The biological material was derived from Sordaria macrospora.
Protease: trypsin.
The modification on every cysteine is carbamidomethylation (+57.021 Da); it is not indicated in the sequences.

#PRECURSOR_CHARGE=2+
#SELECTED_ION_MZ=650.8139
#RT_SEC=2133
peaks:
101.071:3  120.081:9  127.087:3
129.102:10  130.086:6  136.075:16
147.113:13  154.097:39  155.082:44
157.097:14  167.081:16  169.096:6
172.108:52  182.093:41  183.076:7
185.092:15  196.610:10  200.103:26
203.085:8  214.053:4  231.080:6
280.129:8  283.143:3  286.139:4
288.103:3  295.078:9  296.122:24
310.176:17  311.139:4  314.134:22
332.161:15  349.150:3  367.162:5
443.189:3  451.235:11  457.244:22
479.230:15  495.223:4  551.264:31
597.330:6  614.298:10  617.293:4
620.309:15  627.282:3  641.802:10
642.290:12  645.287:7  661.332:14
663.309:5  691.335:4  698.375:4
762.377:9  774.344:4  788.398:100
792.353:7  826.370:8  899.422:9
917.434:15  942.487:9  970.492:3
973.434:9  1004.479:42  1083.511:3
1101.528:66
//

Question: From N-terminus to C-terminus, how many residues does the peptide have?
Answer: 11 residues in total.

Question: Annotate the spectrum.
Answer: 147.113 = y_1, 310.176 = y_2, 457.244 = y_3, 620.309 = y_4, 788.398 = y_6, 917.434 = y_7, 1004.479 = y_8, 1101.528 = y_9, 551.264 = y_9++, 200.103 = b_2, 129.102 = y_1-H2O, 130.086 = y_1-NH3, 899.422 = y_7-H2O, 1083.511 = y_9-H2O, 182.093 = b_2-H2O, 183.076 = b_2-NH3, 280.129 = b_3-NH3, 367.162 = b_4-NH3, 495.223 = b_5-H2O, 663.309 = b_7-H2O, 826.370 = b_8-H2O, 973.434 = b_9-H2O, 101.071 = a_1, 172.108 = a_2, 641.802 = parent-H2O++, 157.097 = int. PS-CO, 167.081 = int. PS-H2O, 169.096 = int. AP, 185.092 = int. PS, 283.143 = int. YF-CO, 296.122 = int. PSE-H2O, 311.139 = int. YF, 314.134 = int. PSE, 332.161 = int. PAY, 479.230 = int. PAYF, 642.290 = int. PAYFY, 645.287 = int. PSEPAY, 120.081 = immonium F, 136.075 = immonium Y

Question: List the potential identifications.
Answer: QAPSEPAYFYK
Confidence: 99%

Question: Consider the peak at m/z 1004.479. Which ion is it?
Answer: m/z 1004.479 is due to y_8, that is, the last 8 residues (SEPAYFYK), charge 1+.

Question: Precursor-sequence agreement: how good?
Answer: Since the calculated m/z is 650.8141, the error works out to -0.2 ppm.